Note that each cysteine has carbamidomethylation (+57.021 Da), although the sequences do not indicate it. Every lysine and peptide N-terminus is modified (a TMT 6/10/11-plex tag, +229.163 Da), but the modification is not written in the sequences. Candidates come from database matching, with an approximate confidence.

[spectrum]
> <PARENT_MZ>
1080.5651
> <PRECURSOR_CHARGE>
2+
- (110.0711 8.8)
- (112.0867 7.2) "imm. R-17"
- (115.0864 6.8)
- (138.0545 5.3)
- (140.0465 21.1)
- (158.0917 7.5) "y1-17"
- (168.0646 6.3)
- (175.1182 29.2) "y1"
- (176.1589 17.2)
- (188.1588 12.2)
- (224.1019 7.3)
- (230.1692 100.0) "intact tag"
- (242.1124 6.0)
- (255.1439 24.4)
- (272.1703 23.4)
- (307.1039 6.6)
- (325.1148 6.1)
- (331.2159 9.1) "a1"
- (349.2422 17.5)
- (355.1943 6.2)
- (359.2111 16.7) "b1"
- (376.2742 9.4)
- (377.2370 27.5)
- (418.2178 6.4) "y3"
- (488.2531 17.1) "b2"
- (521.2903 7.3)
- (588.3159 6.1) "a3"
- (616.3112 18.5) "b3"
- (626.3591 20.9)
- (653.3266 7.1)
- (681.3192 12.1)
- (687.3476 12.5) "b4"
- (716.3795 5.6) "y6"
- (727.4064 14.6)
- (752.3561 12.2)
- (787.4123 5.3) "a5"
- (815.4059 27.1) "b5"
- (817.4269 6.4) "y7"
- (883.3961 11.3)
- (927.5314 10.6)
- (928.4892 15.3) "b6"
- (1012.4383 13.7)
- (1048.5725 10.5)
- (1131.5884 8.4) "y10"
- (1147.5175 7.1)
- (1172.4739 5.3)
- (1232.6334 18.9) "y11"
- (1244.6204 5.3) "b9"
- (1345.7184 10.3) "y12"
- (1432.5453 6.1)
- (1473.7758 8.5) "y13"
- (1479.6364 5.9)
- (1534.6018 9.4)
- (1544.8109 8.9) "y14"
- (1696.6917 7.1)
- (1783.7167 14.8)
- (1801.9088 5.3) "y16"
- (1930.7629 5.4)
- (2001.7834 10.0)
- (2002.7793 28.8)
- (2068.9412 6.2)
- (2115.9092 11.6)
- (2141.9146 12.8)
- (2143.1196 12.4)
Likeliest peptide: EEQAQITSQVTGQIGWR, secure
Chemical formula: C90[13C]4H151N26[15N]O31; Calculated mass: 2159.1174 Da; Precursor error: -0.8 ppm; Matched intensity: 43%; Bonds covered: 12 of 16; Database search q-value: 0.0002; Protein: MHD domain-containing protein (NEMVEDRAFT_v1g102934, A7S370); Residues: 144-160; Measured neutral mass: 2159.116 Da; Stretches of unproven order: S8-Q9, G12-I14, G15-W16

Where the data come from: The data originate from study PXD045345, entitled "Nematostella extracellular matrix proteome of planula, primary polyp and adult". Sample from Nematostella vectensis. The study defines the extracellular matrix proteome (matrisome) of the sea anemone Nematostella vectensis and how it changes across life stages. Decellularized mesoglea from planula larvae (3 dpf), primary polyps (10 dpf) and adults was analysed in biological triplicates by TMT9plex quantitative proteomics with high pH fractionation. Sample details: material: decellularized mesoglea (extracellular matrix). Peptides were produced with trypsin as the protease. Instrument | Q Exactive.